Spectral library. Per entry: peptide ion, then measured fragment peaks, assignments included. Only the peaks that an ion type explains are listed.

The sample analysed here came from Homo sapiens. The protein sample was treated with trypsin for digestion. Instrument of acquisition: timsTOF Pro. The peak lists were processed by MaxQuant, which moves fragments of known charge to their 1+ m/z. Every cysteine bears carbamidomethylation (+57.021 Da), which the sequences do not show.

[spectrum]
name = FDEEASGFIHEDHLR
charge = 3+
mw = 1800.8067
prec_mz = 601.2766
1654.764 55% <y14>
1539.723 83% <y13>
1521.723 37% <y13-18>
1410.682 31% <y12>
1392.652 34% <y12-18>
1210.604 61% <y10>
1193.583 13% <y10-17>
1123.571 15% <y9>
919.475 10% <y7>
819.369 8% <y14-17(2+)>
806.393 100% <y6>
669.332 30% <y5>
651.324 11% <y5-18>
562.287 16% <y9(2+)>
540.284 10% <y4>
521.191 20% <b4>
374.134 7% <b3-18>
363.170 6% <int ASGF>
292.133 13% <int SGF>
235.106 15% <a2>
Probability: 99%